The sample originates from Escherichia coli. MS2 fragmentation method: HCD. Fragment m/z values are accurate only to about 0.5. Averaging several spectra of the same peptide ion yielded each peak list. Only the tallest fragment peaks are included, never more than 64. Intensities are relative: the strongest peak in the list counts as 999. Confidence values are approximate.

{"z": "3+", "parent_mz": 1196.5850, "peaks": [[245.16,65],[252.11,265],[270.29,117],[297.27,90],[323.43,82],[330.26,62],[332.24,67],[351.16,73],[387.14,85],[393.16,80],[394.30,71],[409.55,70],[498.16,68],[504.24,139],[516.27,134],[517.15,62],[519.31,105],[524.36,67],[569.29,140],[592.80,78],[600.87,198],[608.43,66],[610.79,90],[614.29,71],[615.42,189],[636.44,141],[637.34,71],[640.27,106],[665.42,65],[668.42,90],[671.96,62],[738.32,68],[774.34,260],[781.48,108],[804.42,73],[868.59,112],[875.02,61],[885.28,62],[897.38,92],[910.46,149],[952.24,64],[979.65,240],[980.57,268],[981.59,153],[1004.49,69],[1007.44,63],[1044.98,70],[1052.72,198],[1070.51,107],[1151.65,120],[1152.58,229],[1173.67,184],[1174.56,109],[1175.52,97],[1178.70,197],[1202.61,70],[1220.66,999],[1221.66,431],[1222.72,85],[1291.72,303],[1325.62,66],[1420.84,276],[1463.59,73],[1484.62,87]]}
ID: AAPMM[Oxidation]QQPAQSNAAAPATVPSMEAPAAAEISGHIVR (tentative, 50%); AAPM[Oxidation]MQQPAQSNAAAPATVPSMEAPAAAEISGHIVR (tentative, 40%)
Source protein: Biotin carboxyl carrier protein of acetyl-CoA carboxylase (accB, P0ABD8)
Protein's organism: Escherichia coli
Ions assigned (first sequence): y3+ at 387.14, y4+ at 524.36, y12++ at 610.79, b12++ at 636.44, y6+ at 668.42, b7+ at 774.34, y7+ at 781.48, y17++ or b18-H2O++ at 868.59, y8+ at 910.46, y9+ at 981.59, y20++ at 1004.49, y21++ or y10+ at 1052.72, b10+ at 1070.51, y12-H2O+ at 1202.61, y12+ at 1220.66, y12+ iso1 at 1221.66, y13+ at 1291.72, b13-NH3+ at 1325.62, y14+ at 1420.84, b15+ at 1484.62